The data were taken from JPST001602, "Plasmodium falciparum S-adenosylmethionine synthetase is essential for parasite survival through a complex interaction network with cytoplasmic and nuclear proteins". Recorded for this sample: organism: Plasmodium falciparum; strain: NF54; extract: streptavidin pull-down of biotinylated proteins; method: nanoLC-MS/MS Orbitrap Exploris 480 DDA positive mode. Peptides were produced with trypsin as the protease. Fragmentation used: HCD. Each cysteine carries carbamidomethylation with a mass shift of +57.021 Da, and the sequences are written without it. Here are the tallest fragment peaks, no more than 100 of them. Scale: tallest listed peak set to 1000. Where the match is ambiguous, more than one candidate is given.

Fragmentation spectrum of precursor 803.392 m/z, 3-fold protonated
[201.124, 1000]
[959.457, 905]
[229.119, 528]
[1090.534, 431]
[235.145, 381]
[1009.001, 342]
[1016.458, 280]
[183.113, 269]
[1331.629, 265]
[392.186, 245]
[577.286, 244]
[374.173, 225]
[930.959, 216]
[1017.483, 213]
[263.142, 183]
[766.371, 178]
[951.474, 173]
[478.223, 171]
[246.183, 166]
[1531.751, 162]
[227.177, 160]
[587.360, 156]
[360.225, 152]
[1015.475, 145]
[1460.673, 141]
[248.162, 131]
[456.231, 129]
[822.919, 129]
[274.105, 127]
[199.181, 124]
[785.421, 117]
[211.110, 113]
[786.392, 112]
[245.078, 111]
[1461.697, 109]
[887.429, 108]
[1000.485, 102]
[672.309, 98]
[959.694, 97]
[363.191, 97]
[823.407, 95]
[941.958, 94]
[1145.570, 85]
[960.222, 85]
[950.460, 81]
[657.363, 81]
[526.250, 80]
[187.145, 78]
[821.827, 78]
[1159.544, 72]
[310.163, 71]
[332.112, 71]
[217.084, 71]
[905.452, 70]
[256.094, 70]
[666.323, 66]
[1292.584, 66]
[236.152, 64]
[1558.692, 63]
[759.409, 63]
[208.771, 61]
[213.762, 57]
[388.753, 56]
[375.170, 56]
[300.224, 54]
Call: EVYVGSEIAEGEKEEGDNINVK 0.99
Elemental formula: C102H162N26O41
Theoretical neutral mass: 2407.1391 Da
Explained intensity: 66%
Cleavages seen: 15 of 21
Residues whose order the peaks leave open: E1-V2, G11-E12, G16-D17, N18-I19, V21-K22
Annotation: 201.12 -> a2; 211.11 -> b2-H2O; 217.08 -> int. SE; 229.12 -> b2; 235.15 -> int. VY-CO; 246.18 -> y2; 256.09 -> int. GSE-H2O; 263.14 -> int. VY; 274.11 -> int. GSE; 360.23 -> y3; 374.17 -> b3-H2O; 392.19 -> b3; 587.36 -> y5; 666.32 -> y12(2+); 759.41 -> y7; 766.37 -> y14(2+); 822.92 -> y15(2+); 887.43 -> y16(2+); 930.96 -> y17(2+); 950.46 -> y18-H2O(2+); 959.46 -> y18(2+); 1000.49 -> y19-NH3(2+); 1009.00 -> y19(2+); 1016.46 -> b19-NH3(2+); 1017.48 -> y9; 1090.53 -> y20(2+); 1145.57 -> y10; 1331.63 -> y12; 1460.67 -> y13; 1531.75 -> y14